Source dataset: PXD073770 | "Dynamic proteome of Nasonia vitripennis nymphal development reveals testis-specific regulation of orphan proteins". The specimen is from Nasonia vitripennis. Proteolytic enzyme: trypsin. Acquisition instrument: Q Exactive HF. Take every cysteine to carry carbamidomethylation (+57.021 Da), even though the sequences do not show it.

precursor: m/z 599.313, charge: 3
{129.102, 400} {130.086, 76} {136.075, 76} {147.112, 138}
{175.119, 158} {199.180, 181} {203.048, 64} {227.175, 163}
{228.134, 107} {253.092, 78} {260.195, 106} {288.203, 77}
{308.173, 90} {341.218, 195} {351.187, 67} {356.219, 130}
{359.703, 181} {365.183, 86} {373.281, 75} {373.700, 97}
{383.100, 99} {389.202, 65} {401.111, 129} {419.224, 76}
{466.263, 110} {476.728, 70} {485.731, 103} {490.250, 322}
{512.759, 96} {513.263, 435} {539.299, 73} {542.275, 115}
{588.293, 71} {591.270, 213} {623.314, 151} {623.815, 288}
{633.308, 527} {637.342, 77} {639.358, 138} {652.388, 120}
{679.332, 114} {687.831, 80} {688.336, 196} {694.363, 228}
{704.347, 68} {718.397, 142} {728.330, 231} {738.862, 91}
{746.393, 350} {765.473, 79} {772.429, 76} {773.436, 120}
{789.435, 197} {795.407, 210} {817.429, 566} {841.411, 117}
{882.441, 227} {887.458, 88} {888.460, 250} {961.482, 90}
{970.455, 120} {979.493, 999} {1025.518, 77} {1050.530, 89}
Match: GRFGTNIAPSTGGGGYKR
Probability correct: 90%
PTMs: none
Formula: C77H122N26O24
Matched intensity: 42%
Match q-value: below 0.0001
Stretches of unproven order: G1-N6, G13-K17
Marked peaks: y10 979.493, b8 817.429, b6 633.308, b7 746.393, y10²⁺ 490.250, y7 694.363, y9 882.441, y8 795.407, a8 789.435, y1 175.119, a7 718.397, b7²⁺ 373.700, y10-H2O 961.482, y11 1050.530, b7-NH3²⁺ 365.183, y6 637.342, Y immonium 136.075, y8-H2O²⁺ 389.202
Another precursor seems to contribute: LLELHGDGGSAK/2 at m/z 598.82, with y1 147.112, b2 227.175, b3 356.219, y5 419.224, y7 591.270, y8 728.330, y9 841.411, y10 970.455